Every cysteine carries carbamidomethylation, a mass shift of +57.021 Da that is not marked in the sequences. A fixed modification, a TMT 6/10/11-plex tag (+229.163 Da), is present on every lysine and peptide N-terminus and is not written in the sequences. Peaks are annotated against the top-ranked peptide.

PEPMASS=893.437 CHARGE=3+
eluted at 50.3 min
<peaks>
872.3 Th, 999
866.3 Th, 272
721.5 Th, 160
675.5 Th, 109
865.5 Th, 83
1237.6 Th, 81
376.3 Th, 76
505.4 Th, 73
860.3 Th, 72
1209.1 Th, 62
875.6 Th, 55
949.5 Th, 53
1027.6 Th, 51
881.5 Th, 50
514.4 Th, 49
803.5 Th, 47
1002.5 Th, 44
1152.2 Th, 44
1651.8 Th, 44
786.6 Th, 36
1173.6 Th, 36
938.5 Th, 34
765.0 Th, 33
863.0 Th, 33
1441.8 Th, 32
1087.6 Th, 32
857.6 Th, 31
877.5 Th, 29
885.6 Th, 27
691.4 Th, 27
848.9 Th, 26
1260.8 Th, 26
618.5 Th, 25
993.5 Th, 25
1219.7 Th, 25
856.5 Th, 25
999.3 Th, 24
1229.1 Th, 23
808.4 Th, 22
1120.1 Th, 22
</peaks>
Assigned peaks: y1 = 376.3, y2 = 505.4, y3 = 618.5, y4 = 675.5, y5 = 803.5, y7 = 1027.6, y7++ = 514.4, y11 = 1441.8, y11++ = 721.5, y12++ = 765.0, y13++ = 808.4, y14++ = 865.5, b6 = 949.5, b9 = 1237.6, b13 = 1651.8, b15++ = 938.5, b16++ = 1002.5, b18++ = 1087.6, y5-NH3 = 786.6, y14-H2O++ = 856.5, b9-H2O = 1219.7, b16-H2O++ = 993.5
Candidate: M(+15.99)LENTDNSSPSTEHSQGLEK [99%]
Monoisotopic mass: 2677.2907 Da; Matched intensity: 38%; Cleavages seen: 10 of 19; Source protein: Zinc finger CCCH-type antiviral protein 1-like (ZC3HAV1L, Q96H79); Residues: 249-268; Stretches of unproven order: M1-D6, P10-E13, H14-S15

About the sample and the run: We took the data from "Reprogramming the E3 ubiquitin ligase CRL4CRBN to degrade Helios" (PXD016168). This one is from Homo sapiens. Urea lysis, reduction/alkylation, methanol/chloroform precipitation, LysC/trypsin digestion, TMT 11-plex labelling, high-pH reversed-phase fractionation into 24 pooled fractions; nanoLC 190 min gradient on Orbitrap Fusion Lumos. For digestion, trypsin was used. Instrument = Orbitrap Fusion Lumos; fragmentation = CID. The fragment scans are low resolution (about ±0.5 m/z).